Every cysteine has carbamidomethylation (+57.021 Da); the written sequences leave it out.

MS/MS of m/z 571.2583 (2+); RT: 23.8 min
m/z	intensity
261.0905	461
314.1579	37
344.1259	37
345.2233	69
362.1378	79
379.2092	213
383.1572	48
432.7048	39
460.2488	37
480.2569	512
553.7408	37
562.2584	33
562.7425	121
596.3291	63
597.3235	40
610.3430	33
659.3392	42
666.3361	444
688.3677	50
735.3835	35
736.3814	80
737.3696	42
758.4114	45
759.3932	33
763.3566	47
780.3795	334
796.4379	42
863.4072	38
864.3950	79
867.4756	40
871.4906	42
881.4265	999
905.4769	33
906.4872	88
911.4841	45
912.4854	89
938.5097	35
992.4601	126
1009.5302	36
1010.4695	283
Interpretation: METNWTFGR
Posterior probability: 99%
PTMs: none
Calculated mass: 1140.5022 Da
Matched intensity: 76%
Bond coverage: 6 of 8
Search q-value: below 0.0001
From protein: Response regulator (MXAN_0462, Q1DF41)
Observed mass: 1140.502 Da
Residues whose order the peaks leave open: F7-R9
Peaks accounted for: 261.0905 b_2 | 344.1259 b_3-H2O | 362.1378 b_3 | 379.2092 y_3 | 432.7048 y_7-NH3²⁺ | 480.2569 y_4 | 562.2584 precursor-H2O²⁺ | 562.7425 precursor-NH3²⁺ | 666.3361 y_5 | 763.3566 y_6-NH3 | 780.3795 y_6 | 864.3950 y_7-NH3 | 881.4265 y_7 | 992.4601 y_8-H2O | 1010.4695 y_8

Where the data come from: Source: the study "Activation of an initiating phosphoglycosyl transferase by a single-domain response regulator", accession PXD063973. Source organism: Myxococcus xanthus DK 1622. Recorded for this sample: strain: DK1622 background; material: cells. The protein sample was treated with trypsin for digestion. The peptide ions were fragmented by HCD; the mass spectrometer was Orbitrap Exploris 480.